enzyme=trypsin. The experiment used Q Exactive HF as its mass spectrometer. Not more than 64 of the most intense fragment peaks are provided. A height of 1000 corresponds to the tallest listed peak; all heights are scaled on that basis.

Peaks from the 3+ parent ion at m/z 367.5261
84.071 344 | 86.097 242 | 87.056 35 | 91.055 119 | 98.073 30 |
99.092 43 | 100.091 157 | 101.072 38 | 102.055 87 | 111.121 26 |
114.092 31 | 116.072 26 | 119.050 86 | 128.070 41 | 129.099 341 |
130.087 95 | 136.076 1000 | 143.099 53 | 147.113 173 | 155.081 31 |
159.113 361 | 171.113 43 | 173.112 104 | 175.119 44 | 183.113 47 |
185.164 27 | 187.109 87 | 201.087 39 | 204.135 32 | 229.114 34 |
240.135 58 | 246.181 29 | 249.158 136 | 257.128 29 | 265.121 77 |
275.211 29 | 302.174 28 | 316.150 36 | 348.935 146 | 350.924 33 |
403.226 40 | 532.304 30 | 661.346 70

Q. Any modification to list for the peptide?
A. No, none to report.

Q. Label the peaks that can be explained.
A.
ion	m/z
y1	147.11
y2	275.21
y4	532.30
y5	661.35
y1-NH3	130.09
a2	249.16
imm L/I	86.10
imm Q	101.07
imm E	102.06
imm Y	136.08

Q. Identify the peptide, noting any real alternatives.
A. YLYEQEKK 0.90

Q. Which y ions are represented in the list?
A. y1, y2, y4 and y5.

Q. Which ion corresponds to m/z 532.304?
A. m/z 532.304 is assigned as y4, that is, the last 4 residues (QEKK), charge 1+.